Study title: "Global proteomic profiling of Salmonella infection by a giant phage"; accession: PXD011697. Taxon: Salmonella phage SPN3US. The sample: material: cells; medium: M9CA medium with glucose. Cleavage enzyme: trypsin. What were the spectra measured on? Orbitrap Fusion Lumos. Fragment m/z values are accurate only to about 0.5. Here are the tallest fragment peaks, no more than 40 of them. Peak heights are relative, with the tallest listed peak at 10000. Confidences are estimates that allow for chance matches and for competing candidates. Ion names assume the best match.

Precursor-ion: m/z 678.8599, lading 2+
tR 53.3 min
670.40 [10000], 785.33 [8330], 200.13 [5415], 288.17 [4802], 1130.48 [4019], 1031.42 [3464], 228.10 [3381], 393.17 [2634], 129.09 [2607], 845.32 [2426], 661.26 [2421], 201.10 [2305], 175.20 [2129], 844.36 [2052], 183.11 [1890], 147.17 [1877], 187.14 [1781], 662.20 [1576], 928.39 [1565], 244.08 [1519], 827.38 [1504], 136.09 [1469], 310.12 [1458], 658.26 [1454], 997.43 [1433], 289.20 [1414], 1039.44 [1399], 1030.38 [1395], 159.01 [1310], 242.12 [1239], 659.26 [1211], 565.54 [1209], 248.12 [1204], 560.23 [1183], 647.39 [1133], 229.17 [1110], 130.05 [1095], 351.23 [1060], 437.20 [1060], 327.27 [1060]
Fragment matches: 175.20: y1, 200.13: a2, 228.10: b2, 288.17: y2, 310.12: b3-NH3, 327.27: b3, 565.54: y11^2, 658.26: y6, 827.38: y8-NH3 or a9, 844.36: y8, 1030.38: y10
Assignment: QVVGEGEGVVDLR (99%)
Formula: C57H97N17O21
Calculated monoisotopic mass: 1355.7045 Da
Error: +0.6 ppm
Bond coverage: 6 of 12
Protein match: Uncharacterized protein (SPN3US_0098, G5DEJ1)
Residues: 94-106
Protein's organism: Salmonella phage
Order not fixed by the main ion series: Q1-V2, G4-E5, G6-E7, G8-D11